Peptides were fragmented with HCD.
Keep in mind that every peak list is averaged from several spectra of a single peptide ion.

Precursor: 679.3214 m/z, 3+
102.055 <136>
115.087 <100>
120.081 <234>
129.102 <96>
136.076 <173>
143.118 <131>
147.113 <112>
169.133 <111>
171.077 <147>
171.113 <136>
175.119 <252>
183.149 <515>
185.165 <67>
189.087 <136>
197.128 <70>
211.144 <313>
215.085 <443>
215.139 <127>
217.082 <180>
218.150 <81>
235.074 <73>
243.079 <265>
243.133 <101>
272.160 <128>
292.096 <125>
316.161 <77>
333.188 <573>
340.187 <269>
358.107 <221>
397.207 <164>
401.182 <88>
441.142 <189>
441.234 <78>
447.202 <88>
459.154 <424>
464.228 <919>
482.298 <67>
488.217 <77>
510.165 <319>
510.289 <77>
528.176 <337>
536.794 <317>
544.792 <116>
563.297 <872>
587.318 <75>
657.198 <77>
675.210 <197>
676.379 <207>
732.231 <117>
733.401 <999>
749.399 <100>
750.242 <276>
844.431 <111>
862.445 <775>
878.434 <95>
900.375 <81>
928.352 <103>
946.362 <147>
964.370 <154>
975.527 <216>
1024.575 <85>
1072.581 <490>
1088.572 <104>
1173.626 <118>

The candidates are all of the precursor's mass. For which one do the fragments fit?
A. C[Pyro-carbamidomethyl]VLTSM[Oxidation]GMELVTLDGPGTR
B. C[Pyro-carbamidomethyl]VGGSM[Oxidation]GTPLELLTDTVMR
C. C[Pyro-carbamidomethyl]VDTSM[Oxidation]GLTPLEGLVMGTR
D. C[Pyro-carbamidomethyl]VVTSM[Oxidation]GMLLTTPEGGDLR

C. The counts of b and y ions that match are 3 for A, 2 for B, 17 for C and 3 for D.

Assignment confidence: high, 99%
Peak labels: 733.401 -> y7, 464.228 -> y4, 563.297 -> y5, 862.445 -> y8, 333.188 -> y3, 183.149 -> int(PL-CO), 1072.581 -> y10, 215.085 -> a2, 459.154 -> b4, 528.176 -> b5-H2O, 536.794 -> y10(2+), 211.144 -> int(PL), 750.242 -> b7, 340.187 -> int(PLE), 243.079 -> b2, 175.119 -> y1, 358.107 -> b3, 975.527 -> y9, 676.379 -> y6, 675.210 -> b6-H2O, 441.142 -> b4-H2O, 217.082 -> int(DT), 397.207 -> int(PLEG), 964.370 -> b9, 946.362 -> b9-H2O, 171.077 -> int(TS-H2O), 102.055 -> E immonium, 189.087 -> int(TS), 171.113 -> int(GL), 143.118 -> int(GL-CO), 272.160 -> int(GLT), 215.139 -> int(LT), 292.096 -> int(SM[Oxidation]G), 1173.626 -> y11, 732.231 -> b7-H2O, 844.431 -> y8-H2O, 243.133 -> int(LE), 447.202 -> y4-NH3, 900.375 -> b9-CH4SO, 441.234 -> int(TPLE), 316.161 -> y3-NH3, 510.289 -> int(PLEGL), 587.318 -> y11(2+), 235.074 -> int(SM[Oxidation]), 197.128 -> int(LT-H2O)